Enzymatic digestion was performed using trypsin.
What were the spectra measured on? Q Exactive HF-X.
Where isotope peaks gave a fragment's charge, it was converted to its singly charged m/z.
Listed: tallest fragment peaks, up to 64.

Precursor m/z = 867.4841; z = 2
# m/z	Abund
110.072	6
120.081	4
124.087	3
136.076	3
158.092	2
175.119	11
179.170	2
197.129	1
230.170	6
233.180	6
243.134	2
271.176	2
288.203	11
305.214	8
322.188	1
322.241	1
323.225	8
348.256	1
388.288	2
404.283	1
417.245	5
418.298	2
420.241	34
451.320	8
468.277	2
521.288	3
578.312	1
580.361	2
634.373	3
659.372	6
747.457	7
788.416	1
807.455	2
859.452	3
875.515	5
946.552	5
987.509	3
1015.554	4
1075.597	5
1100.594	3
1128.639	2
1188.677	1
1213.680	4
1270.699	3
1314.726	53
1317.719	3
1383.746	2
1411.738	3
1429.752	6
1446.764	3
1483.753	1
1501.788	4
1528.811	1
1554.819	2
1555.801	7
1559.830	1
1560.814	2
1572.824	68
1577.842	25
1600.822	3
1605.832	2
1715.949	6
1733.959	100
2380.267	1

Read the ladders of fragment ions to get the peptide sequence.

The precursor at m/z 867.4841, charge 2+, has a neutral mass of 1732.954 Da.

y-ion ladder, read starting at the C-terminus, from H2O plus a proton (19.018):
y1 175.119: +156.101 = R
y2 288.203: +113.084 = L/I
y3 417.245: +129.042 = E
y5 659.372: +242.127 = a gap, perhaps E + L/I
y6 788.416: +129.044 = E
y7 859.452: +71.036 = A
y8 987.509: +128.057 = Q
y9 1100.594: +113.085 = L/I
y10 1213.680: +113.086 = L/I
y11 1314.726: +101.046 = T
Delta (MH+ - last y): 419.23 = perhaps D, after taking off the terminal +304.21

b series, reading in from the N-terminus, initial value a proton (1.007):
b1 420.241: +419.234 = perhaps D, after taking off the terminal +304.21
b2 521.288: +101.047 = T
b3 634.373: +113.085 = L/I
b4 747.457: +113.084 = L/I
b5 875.515: +128.058 = Q
b6 946.552: +71.037 = A
b7 1075.597: +129.045 = E
b8 1188.677: +113.080 = L/I
b9 1317.719: +129.042 = E
b10 1446.764: +129.045 = E
Subtracting water and the last b ion from MH+: 269.19 = a gap, perhaps L/I + R

Sequence with mass gaps: [gap 419.234]TLLQAELEELR. L = Leu or Ile.

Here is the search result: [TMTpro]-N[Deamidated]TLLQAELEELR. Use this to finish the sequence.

- [TMTpro]-N[Deamidated]: calculated 419.234, observed 419.234
Total: 1732.953 Da calculated, 1732.954 Da from the precursor.

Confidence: 99%
Peak labels: p = 1733.959 | y11 = 1314.726 | b1 = 420.241 | y1 = 175.119 | y2 = 288.203 | whole tag = 305.214 | b4 = 747.457 | y5 = 659.372 | b5 = 875.515 | b6 = 946.552 | b7 = 1075.597 | y3 = 417.245 | y10 = 1213.680 | y7 = 859.452 | y9 = 1100.594 | y8 = 987.509 | b3 = 634.373 | b2 = 521.288 | b9 = 1317.719 | b10 = 1446.764 | y2-NH3 = 271.176 | y1-NH3 = 158.092 | b8 = 1188.677 | y6 = 788.416